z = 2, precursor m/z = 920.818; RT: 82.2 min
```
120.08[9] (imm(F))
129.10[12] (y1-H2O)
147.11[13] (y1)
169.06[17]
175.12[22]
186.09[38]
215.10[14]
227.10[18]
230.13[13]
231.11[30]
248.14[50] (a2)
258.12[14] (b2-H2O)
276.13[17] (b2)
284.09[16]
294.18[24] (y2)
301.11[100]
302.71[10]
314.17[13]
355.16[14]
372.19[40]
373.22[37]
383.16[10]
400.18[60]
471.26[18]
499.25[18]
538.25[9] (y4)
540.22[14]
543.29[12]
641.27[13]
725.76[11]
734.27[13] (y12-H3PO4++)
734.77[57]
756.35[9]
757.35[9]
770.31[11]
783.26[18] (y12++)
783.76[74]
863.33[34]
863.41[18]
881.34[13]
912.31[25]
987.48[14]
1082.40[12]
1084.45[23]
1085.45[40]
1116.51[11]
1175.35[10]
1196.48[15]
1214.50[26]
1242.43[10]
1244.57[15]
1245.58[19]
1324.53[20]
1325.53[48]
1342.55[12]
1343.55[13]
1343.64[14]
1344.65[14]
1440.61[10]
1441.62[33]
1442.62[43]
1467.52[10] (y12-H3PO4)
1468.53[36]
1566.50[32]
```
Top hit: QFPEC(cam)DS(ph)DEDEDFK [0.75]

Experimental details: Sample source (organism): Homo sapiens. Recorded for this sample: material: brain tissue, hippocampal formation; clinical group: Alzheimer's disease (Braak stage III-IV); extract: Fe(III)-IMAC phosphopeptide enrichment. Digest: trypsin. Setup: Q Exactive HF, HCD.